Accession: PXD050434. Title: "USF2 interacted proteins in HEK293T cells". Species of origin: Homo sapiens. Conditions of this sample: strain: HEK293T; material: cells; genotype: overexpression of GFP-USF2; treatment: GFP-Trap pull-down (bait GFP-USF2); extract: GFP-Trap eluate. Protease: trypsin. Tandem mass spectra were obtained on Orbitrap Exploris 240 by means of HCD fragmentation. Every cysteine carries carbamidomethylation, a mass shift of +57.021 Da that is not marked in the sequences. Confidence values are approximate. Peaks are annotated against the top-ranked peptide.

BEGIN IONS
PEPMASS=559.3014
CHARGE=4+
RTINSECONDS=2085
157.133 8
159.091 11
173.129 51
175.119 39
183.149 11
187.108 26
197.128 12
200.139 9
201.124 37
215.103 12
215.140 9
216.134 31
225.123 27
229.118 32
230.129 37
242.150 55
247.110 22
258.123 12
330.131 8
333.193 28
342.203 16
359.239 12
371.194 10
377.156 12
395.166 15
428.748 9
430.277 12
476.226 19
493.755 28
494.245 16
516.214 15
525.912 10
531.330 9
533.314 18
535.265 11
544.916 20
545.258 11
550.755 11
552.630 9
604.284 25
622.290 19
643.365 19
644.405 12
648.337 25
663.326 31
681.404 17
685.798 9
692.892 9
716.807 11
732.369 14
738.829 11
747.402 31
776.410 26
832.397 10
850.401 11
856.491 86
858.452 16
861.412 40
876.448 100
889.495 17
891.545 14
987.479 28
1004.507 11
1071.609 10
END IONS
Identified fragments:
856.491: y(8)
175.119: y(1)
604.284: b(5)-H2O
643.365: y(12)^2
622.290: b(5)
476.226: b(4)-H2O
494.245: b(4)
395.166: b(3)
430.277: y(4)
359.239: y(3)
377.156: b(3)-H2O
644.405: y(6)
850.401: b(7)
1071.609: y(10)
832.397: b(7)-H2O
428.748: y(8)^2
692.892: y(13)^2
531.330: y(5)
330.131: internal-DVD
Likeliest peptide: EQHVQIDVDVSKPDLTAALR (confidence 0.99)
Chemical formula: C96H160N28O33
Precursor error: +2.8 ppm
Bonds covered: 12 of 19
Source protein: Vimentin (VIM, P08670)
Location: 251-270
Taxon: Homo sapiens
Measured neutral mass: 2233.176 Da
Residues whose order the peaks leave open: E1-H3, I6-D7, D9-V10, S11-K12, P13-D14, A18-L19